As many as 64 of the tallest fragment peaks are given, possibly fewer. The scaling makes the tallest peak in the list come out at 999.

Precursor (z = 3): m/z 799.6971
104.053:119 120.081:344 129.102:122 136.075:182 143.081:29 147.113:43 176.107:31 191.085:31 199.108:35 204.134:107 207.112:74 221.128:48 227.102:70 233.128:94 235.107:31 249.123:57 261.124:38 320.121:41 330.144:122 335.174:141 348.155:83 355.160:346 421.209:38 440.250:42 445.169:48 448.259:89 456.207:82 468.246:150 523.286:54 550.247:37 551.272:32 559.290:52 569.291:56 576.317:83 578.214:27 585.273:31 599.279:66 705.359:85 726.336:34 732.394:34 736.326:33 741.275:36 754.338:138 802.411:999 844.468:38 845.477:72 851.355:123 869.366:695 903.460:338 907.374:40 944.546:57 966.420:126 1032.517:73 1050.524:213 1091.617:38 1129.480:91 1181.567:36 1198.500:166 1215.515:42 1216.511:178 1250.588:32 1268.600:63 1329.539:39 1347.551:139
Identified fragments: 104.053 immonium M | 120.081 immonium F | 129.102 y1-H2O | 136.075 immonium Y | 147.113 y1 | 199.108 internal TP | 204.134 y2 | 221.128 internal FT-CO | 227.102 internal PE | 233.128 internal PY-CO | 249.123 internal FT | 261.124 internal PY | 320.121 internal GFD | 330.144 internal PYS-H2O | 335.174 y3 | 348.155 internal PYS | 355.160 internal PEQ | 421.209 b3 | 448.259 y4 | 456.207 internal TPEQ | 468.246 internal PEQI | 550.247 b4 | 559.290 y5-NH3 | 576.317 y5 | 705.359 y6 | 736.326 b6-H2O | 754.338 b6 | 802.411 y7 | 851.355 b7-H2O | 869.366 b7 | 903.460 y8 | 966.420 b8 | 1032.517 y9-H2O | 1050.524 y9 | 1129.480 b9 | 1181.567 y10 | 1198.500 b10-H2O | 1216.511 b10 | 1250.588 y11-H2O | 1268.600 y11 | 1329.539 b11-H2O | 1347.551 b11
Candidate sequences: {"KYEEGFDPYSMFTPEQIMGK": "99%"}
Chemical formula: C109H157N23O34S2
Calculated mass: 2396.0705 Da
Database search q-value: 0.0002
Observed mass: 2396.069 Da

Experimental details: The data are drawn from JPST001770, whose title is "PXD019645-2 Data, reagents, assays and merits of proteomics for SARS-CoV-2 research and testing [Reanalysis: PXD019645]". The digesting enzyme was trypsin. Mass spectrometer used: Orbitrap Fusion Lumos.